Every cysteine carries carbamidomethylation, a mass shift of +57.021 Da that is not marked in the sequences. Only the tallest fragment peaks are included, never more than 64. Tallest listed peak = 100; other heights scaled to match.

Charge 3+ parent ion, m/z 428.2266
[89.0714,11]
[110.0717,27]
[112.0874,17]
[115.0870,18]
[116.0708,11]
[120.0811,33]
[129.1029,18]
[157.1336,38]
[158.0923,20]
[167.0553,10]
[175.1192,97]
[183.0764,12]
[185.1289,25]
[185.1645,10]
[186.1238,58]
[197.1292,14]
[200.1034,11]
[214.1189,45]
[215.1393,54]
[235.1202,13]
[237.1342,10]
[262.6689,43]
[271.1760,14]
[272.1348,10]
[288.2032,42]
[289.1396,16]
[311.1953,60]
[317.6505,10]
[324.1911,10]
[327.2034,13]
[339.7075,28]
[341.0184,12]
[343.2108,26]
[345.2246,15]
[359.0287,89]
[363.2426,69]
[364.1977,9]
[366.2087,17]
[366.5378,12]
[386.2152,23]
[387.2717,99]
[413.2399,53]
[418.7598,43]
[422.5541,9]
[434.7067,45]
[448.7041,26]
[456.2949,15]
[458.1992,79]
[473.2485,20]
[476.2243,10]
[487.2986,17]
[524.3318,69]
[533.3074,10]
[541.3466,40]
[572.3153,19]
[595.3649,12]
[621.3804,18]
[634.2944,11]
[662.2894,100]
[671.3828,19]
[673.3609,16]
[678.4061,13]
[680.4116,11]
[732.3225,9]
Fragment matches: y1 +R = 175.1192 | y2 +L = 288.2032 | y3 +V = 387.2717 | y4 +H = 524.3318 | y4(2+) = 262.6689 | y5 +P = 621.3804 | y5(2+) = 311.1953 | y6 +G = 678.4061 | y6(2+) = 339.7075 | y7(2+) +F = 413.2399 | b4 = 458.1992 | b6 +FG = 662.2894 | b8(2+) +PH = 448.7041 | y1-NH3 = 158.0923 | y2-NH3 = 271.1760 | a6 = 634.2944 | p-NH3(3+) = 422.5541 | internal-PH = 235.1202 | internal-HV = 237.1342 | internal-DR = 272.1348 | internal-RDFG = 476.2243 | immonium H = 110.0717 | immonium R-NH3 = 112.0874 | immonium F = 120.0811
Top candidate: ADRDFGPHVLR
Chance of being right: 0.99
Alternatives: none close
Elemental formula: C56H87N19O16; Calculated mass: 1281.6578 Da; Error: +0.1 ppm; Share of listed intensity explained: 49%; Bonds covered: 7 of 10; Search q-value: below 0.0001; Observed mass: 1281.658 Da; Order not fixed by the main ion series: A1-D4

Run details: The biological source of the sample is Frankia alni ACN14a. Sample conditions: strain: ACN14a. Proteolysis was carried out with trypsin. Data were collected on Q Exactive.